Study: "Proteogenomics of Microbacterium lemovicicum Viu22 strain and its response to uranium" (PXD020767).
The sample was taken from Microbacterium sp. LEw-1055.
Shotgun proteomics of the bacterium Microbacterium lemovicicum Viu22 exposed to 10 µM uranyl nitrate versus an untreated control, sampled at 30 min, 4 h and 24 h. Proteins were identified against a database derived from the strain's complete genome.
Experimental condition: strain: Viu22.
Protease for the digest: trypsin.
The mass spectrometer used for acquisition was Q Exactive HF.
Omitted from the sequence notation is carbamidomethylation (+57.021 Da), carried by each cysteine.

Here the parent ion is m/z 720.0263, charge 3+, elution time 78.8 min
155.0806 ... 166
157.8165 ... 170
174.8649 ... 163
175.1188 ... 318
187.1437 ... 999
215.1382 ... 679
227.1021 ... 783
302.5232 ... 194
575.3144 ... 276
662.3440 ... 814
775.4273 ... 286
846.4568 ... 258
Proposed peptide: TLLNDADSAGGPEAALSGETIR (confidence 0.90)
Modifications: none
Formula: C89H148N26O36
Monoisotopic mass: 2157.0550 Da
Error: +1.0 ppm
Bond coverage: 6 of 21
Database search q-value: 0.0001
Peak annotations: 175.12 = y1, 575.31 = y5, 662.34 = y6, 775.43 = y7, 846.46 = y8, 215.14 = b2, 187.14 = a2, 155.08 = int. GP, 227.10 = int. PE